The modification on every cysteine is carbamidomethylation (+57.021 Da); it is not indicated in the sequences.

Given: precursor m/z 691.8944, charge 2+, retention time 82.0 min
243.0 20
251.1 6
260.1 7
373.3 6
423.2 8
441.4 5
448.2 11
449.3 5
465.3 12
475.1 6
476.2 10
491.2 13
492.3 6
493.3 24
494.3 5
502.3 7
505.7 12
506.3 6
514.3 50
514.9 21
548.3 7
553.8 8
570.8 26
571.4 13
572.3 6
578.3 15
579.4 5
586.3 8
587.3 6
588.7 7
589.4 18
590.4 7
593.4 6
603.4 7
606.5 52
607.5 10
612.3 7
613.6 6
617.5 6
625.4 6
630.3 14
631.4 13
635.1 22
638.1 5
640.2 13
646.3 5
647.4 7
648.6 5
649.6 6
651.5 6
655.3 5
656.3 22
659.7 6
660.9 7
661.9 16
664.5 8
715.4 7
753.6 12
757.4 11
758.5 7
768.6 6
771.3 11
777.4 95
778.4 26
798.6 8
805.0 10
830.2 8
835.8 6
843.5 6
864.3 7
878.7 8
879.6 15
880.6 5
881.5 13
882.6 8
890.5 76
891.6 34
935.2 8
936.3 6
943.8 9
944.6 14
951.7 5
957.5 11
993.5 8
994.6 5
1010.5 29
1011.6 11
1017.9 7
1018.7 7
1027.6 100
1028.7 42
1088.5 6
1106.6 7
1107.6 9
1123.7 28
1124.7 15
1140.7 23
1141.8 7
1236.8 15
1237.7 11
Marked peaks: 260.1: y2 | 373.3: y3 | 502.3: y4 | 630.3: y5 | 777.4: y6 | 890.5: y7 | 1027.6: y8 | 514.3: y8^2+ | 1140.7: y9 | 570.8: y9^2+ | 635.1: y11^2+ | 243.0: b3 | 493.3: b5 | 753.6: b7 | 881.5: b8 | 1010.5: b9 | 1236.8: b11 | 476.2: b5-NH3 | 993.5: b9-NH3 | 1106.6: b10-NH3 | 465.3: a5 | 578.3: a6 | 606.5: y10^2+ or b6 | 1123.7: b10 or y9-NH3 | 494.3: b5 13C | 778.4: y6 13C | 882.6: b8 13C | 891.6: y7 13C | 994.6: b9-NH3 13C | 1011.6: b9 13C | 1028.7: y8 13C | 1141.8: y9 13C | 1237.7: b11 13C
Ranking:
- NGAIHIFQEIIK	99%
Modifications: none; Matched intensity: 59%; Stretches of unproven order: G2-A3

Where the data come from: Enzyme used for proteolysis: trypsin. Tandem mass spectra were obtained on LTQ Orbitrap Velos by means of CID fragmentation. Low-resolution MS/MS; allow 0.5 m/z on fragment masses.